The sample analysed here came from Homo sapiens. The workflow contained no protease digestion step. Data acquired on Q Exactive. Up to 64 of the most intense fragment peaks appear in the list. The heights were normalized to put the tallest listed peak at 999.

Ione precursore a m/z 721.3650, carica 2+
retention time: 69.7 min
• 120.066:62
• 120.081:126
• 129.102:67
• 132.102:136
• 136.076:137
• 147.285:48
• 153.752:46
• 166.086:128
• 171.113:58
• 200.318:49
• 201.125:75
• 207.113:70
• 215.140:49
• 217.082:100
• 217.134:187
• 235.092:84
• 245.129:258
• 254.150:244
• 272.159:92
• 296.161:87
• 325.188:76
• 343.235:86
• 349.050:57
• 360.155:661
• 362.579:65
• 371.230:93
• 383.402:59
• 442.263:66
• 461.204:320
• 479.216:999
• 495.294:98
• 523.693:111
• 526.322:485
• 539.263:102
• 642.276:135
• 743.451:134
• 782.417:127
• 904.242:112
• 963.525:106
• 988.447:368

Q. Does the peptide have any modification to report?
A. No.

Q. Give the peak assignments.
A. {"120.066": "y1", "120.081": "F immonium", "136.076": "Y immonium", "171.113": "internal AV", "201.125": "b2", "215.140": "internal LT", "217.082": "y2-H2O", "217.134": "internal PF-CO", "235.092": "y2", "245.129": "internal PF", "254.150": "b3-H2O", "272.159": "b3", "343.235": "a4", "360.155": "internal PFD", "371.230": "b4", "442.263": "b5", "461.204": "y4-H2O", "479.216": "y4", "642.276": "y5", "963.525": "b10"}

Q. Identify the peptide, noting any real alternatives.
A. VTAVAGLTSYPFDT [high, 99%]

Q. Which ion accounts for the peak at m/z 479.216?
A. The identity of the m/z 479.216 peak is y4: the last 4 residues (PFDT), charge 1+.

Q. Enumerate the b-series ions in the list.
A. b2, b3, b4, b5 and b10.

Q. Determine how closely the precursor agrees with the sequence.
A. The calculated m/z comes out at 721.3641, for an error of +1.2 ppm.

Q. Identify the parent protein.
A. ADP/ATP translocase 2 (SLC25A5, P05141), residues 220 to 233.